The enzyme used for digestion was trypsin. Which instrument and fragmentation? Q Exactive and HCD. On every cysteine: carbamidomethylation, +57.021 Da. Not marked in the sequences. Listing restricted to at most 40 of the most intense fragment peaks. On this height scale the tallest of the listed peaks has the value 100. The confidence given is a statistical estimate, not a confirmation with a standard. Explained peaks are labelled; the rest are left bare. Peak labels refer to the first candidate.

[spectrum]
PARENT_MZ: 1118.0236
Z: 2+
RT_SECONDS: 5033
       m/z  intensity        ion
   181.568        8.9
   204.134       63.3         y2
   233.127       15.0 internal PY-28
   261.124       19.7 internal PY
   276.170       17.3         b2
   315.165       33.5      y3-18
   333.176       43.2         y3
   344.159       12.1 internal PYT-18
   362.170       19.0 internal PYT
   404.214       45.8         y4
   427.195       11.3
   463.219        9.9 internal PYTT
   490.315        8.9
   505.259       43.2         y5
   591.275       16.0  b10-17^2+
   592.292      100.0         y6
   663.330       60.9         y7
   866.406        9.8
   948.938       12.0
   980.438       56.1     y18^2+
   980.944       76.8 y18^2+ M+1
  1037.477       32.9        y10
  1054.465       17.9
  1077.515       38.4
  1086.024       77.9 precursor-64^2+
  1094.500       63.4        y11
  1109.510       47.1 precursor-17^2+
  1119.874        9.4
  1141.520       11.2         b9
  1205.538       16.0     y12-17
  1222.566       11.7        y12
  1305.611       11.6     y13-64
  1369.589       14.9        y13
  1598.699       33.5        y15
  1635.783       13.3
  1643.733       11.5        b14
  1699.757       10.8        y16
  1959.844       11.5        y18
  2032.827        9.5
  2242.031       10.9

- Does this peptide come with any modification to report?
  Modified: yes (oxidation on M8).

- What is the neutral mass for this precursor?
  Applying (m/z − 1.00728) × 2 yields 2234.033 Da.

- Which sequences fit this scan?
  KFPYTTQM(ox)QGPNYASTAEGK - confident, 99%

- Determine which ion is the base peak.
  For m/z 592.292, the assignment is y6: the last 6 residues (STAEGK), charge 1+.

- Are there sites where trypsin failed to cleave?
  n = 1; after K1.

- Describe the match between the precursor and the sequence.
  The theoretical m/z is 1118.0230, which gives an error of +0.6 ppm.